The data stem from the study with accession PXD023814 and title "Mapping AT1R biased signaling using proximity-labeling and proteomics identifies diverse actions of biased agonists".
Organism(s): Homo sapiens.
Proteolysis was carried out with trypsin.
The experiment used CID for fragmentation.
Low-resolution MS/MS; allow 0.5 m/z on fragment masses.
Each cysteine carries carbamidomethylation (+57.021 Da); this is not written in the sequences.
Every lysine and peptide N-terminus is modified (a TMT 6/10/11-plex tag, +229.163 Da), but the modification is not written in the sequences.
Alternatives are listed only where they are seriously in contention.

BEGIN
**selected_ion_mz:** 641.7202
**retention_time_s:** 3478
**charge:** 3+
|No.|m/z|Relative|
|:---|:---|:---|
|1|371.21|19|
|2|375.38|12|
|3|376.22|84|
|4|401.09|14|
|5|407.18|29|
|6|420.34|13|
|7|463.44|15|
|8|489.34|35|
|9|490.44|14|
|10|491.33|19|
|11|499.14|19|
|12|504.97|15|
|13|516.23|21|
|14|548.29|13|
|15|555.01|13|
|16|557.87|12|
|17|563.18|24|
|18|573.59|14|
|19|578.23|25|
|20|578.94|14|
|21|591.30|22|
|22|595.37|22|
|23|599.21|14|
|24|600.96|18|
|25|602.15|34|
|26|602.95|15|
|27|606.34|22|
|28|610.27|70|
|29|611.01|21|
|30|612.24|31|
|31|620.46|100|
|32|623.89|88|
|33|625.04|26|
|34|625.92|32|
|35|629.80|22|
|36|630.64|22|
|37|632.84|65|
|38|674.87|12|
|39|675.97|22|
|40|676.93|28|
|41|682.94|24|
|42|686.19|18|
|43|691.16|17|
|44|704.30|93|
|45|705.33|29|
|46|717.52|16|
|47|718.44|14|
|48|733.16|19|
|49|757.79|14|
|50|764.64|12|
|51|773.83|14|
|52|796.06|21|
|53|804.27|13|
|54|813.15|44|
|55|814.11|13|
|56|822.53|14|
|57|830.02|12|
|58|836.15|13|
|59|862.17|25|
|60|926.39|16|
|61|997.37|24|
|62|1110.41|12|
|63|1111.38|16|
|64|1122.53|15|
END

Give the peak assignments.
y6 at 813.15, y7 at 926.39, y9 at 1122.53, y10^2 at 610.27, y12^2 at 717.52, y13^2 at 773.83, b3 at 591.30, b4 at 704.30, b7 at 997.37, b7^2 at 499.14, b8 at 1110.41, b4-18 at 686.19, y6^2 or y10^3 at 407.18, y4 or a3 at 563.18, b4 13C at 705.33, y6 13C at 814.11

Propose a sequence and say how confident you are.
FLTLPPVLHLQLM(+15.99)R
Assignment confidence: confident

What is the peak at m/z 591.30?
m/z 591.30 is labelled b3, which refers to the first 3 residues (FLT), charge 1+.

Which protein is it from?
Ubiquitin carboxyl-terminal hydrolase 7 (USP7, Q93009), residues 395 to 408.

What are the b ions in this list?
b3, b4, b7 and b8.

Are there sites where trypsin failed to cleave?
Missed sites: 0.